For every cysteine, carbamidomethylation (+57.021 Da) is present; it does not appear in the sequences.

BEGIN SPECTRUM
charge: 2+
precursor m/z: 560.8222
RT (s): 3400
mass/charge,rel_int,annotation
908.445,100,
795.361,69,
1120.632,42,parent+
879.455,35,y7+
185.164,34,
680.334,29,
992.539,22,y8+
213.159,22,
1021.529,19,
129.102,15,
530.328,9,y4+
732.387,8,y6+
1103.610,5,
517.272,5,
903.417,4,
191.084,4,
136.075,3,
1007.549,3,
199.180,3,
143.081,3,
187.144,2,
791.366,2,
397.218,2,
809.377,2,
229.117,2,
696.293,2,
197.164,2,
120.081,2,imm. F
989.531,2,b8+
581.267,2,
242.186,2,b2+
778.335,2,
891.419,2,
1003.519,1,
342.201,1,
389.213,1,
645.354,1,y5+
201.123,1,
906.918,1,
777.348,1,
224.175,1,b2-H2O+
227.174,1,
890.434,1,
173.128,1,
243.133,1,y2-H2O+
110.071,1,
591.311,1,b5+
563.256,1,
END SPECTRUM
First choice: KLFSDLREI [0.99]
Modifications: none
Molecular formula: C51H85N13O15
Precursor error: +0.9 ppm
Explained intensity: 26%
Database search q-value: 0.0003
Protein: Serine/threonine-protein kinase TAO2 (TAOK2, Q9UL54)
Location: 26-34
Order not shown by the fragments: L6-E8

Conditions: Peptides analyzed as is, no protease digest. Spectra from Orbitrap Fusion Lumos.